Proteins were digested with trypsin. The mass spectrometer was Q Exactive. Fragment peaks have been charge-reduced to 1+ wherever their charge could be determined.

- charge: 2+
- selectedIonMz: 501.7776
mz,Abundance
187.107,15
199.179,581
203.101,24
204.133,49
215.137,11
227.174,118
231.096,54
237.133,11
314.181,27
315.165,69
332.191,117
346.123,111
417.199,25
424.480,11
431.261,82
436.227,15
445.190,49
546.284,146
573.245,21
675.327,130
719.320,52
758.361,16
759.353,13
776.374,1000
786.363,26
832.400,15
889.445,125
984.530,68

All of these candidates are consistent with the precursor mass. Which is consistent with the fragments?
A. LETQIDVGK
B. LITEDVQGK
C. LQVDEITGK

B; LITEDVQGK.

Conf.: very strong
Fragment annotation: y2-NH3 = 187.107, a2 = 199.179, internal TE-CO = 203.101, y2 = 204.133, internal IT = 215.137, b2 = 227.174, internal TE = 231.096, y3-H2O = 314.181, y3-NH3 = 315.165, y3 = 332.191, internal TED = 346.123, y4 = 431.261, y8-H2O++ = 436.227, internal TEDV = 445.190, y5 = 546.284, y6 = 675.327, y7-H2O = 758.361, y7-NH3 = 759.353, y7 = 776.374